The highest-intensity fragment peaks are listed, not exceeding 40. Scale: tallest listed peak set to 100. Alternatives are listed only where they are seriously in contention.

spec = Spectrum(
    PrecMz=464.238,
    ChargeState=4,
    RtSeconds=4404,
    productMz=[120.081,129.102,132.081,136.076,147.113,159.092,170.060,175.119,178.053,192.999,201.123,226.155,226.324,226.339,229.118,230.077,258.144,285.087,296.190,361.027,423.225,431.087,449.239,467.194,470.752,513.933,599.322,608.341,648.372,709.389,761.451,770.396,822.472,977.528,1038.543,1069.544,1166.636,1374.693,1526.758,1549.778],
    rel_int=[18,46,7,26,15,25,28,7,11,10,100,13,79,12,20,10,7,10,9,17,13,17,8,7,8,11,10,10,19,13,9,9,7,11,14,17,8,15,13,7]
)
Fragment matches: 120.081 immonium F, 129.102 y1-18, 147.113 y1, 201.123 a2, 229.118 b2, 258.144 y2-18, 423.225 y3, 608.341 y5, 709.389 y6, 822.472 y7, 1038.543 y9, 1166.636 y10, 1526.758 y13
Top hit: DLVNDMKSELTGKFEK, confident
Modifications: none
Molecular formula: C80H132N20O28S
Explained intensity: 41%
Measured neutral mass: 1852.923 Da

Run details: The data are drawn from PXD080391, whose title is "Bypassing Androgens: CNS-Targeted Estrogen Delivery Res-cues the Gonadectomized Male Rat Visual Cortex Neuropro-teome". Organism(s): Rattus norvegicus. Recorded for this sample: strain: Brown Norway; material: visual cortex. The digestion used trypsin. Spectrometer: Orbitrap Exploris 480.